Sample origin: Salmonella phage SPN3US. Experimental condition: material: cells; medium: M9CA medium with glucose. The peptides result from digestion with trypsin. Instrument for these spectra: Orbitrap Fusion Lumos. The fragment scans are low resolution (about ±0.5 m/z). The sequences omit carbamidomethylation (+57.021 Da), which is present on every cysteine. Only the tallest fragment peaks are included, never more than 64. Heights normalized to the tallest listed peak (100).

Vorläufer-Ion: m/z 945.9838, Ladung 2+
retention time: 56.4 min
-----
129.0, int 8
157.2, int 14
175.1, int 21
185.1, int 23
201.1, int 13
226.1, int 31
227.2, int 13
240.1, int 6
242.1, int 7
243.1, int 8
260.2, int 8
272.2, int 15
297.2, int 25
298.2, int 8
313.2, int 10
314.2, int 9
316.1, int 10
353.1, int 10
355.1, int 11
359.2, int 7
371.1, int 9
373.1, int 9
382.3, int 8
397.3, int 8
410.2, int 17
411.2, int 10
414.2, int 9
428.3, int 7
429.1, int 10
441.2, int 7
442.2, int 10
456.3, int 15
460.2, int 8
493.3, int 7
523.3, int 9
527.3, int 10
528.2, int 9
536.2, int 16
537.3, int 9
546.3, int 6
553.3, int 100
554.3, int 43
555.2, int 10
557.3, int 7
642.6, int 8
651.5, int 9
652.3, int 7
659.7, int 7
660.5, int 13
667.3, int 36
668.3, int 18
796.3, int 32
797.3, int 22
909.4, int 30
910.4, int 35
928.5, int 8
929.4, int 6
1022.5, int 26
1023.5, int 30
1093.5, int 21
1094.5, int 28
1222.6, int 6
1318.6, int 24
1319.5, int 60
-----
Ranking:
* IAEDGSPQALIENPPSPR [99%]
Modified residues: none | Formula: C81H131N23O29 | Share of listed intensity explained: 45% | Cleavages seen: 14 of 17 | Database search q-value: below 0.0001 | Observed mass: 1889.953 Da
Peak identities:
a2	157.2
y1	175.1
b2	185.1
y2	272.2
b3	314.2
y3	359.2
b4	429.1
y4	456.3
y5-NH3	536.2
y5	553.3
y5 iso1	554.3
y12++	659.7
y6	667.3
y6 iso1	668.3
y7	796.3
y8	909.4
y9	1022.5
y10	1093.5
y12	1318.6